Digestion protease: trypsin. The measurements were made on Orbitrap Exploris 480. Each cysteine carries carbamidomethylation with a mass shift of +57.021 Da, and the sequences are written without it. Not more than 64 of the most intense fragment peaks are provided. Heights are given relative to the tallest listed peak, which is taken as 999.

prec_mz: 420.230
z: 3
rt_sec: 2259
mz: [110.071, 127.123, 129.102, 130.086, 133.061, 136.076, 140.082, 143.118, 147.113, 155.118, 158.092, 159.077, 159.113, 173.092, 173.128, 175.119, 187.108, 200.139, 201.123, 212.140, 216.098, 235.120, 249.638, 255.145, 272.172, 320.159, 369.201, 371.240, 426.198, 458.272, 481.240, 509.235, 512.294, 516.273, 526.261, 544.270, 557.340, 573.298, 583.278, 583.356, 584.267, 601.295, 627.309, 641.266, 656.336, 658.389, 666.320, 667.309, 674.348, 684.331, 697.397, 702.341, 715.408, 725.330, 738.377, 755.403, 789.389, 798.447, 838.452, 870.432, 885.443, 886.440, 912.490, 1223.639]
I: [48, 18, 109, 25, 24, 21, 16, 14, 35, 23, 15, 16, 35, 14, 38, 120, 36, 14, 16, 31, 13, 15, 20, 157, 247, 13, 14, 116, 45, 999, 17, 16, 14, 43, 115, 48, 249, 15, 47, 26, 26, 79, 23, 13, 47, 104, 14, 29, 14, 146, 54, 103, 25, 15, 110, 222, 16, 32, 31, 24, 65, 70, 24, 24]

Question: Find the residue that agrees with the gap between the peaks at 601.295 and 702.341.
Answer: A gap of 101.046 fits threonine (T), residue mass 101.048.

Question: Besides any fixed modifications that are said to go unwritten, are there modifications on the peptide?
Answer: No modifications to list.

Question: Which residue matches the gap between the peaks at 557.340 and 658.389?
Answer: Gap 101.049: threonine (T), residue mass 101.048.

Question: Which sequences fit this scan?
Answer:
1. KAENTGTVSVPR | 99%

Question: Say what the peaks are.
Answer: 158.092 y1-NH3, 159.077 int. TG, 159.113 int. VS-CO, 173.128 int. TV-CO, 175.119 y1, 187.108 int. VS, 200.139 b2, 201.123 int. TV, 216.098 int. NT, 255.145 y2-NH3, 272.172 y2, 371.240 y3, 426.198 b4-NH3, 458.272 y4, 516.273 a5, 526.261 b5-H2O, 544.270 b5, 557.340 y5, 573.298 a6, 583.278 b6-H2O, 584.267 b6-NH3, 601.295 b6, 658.389 y6, 674.348 a7, 684.331 b7-H2O, 697.397 y7-H2O, 702.341 b7, 715.408 y7, 798.447 y8-H2O, 870.432 b9-H2O, 912.490 y9-H2O

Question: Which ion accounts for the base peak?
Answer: Assignment for m/z 458.272: y4, i.e. the last 4 residues (SVPR), charge 1+.

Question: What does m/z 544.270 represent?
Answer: The peak at m/z 544.270 is b5: the first 5 residues (KAENT), charge 1+.

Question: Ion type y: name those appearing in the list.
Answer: y1, y2, y3, y4, y5, y6 and y7.